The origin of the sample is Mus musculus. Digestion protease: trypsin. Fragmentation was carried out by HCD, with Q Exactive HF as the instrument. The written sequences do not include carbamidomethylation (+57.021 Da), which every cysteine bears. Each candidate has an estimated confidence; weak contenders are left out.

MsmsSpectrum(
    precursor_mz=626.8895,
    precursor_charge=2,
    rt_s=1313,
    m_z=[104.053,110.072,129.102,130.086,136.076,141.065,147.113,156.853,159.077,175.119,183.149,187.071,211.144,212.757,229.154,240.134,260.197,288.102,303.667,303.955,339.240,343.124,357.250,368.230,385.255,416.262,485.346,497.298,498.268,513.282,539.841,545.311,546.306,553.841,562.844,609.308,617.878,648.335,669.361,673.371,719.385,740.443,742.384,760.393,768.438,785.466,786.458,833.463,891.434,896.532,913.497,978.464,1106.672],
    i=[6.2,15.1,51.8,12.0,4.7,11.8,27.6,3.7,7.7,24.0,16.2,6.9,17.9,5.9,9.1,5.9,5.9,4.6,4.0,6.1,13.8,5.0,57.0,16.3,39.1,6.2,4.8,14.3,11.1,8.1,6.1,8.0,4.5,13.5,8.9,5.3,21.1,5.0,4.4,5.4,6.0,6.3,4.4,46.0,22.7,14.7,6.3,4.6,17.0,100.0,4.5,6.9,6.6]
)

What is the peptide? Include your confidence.
1. AGIRDGVVKPLK [secure]

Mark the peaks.
129.102  y1-H2O
130.086  y1-NH3
147.113  y1
260.197  y2
339.240  y3-H2O
357.250  y3
485.346  y4
497.298  b10++
513.282  b5
553.841  b11++
617.878  precursor-H2O++
669.361  b7
740.443  a8
768.438  b8
896.532  b9
1106.672  b11

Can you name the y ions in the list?
y1, y2, y3 and y4.

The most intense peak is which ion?
m/z 896.532 is assigned as b9, that is, the first 9 residues (AGIRDGVVK), charge 1+.